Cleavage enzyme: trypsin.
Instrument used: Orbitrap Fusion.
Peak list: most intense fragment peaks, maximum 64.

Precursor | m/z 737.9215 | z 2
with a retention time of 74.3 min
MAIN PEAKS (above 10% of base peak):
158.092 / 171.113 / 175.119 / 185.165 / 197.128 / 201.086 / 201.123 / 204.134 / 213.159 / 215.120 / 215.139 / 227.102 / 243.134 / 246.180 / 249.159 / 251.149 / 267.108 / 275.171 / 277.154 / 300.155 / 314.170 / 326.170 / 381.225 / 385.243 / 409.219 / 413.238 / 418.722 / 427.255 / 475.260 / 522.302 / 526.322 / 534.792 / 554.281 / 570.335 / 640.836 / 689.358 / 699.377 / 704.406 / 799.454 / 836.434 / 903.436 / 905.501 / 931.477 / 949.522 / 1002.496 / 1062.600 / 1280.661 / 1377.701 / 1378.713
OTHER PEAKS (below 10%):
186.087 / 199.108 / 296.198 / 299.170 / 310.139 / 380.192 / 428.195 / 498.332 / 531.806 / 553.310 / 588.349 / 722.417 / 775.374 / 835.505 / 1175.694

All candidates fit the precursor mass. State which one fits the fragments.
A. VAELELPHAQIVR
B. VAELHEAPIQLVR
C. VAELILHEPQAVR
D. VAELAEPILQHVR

Option C. Matched b and y ions stand at 8 for A, 8 for B, 16 for C and 8 for D.

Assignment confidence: 0.99
Fragment ions: 836.434 [y7] | 570.335 [y5] | 949.522 [y8] | 300.155 [b3] | 413.238 [b4] | 171.113 [b2] | 699.377 [y6] | 1062.600 [y9] | 175.119 [y1] | 314.170 [internal-AEL] | 526.322 [b5] | 418.722 [y7^2] | 475.260 [y8^2] | 427.255 [internal-AELI] | 385.243 [a4] | 227.102 [internal-EP] | 243.134 [internal-EL] | 251.149 [internal-LH] | 158.092 [y1-NH3] | 267.108 [internal-HE] | 201.086 [internal-AE] | 905.501 [b8] | 215.139 [internal-EL-CO] | 199.108 [internal-EP-CO] | 380.192 [internal-LHE] | 531.806 [y9^2] | 299.170 [internal-QAV] | 553.310 [y5-NH3] | 588.349 [y10^2] | 1175.694 [y10]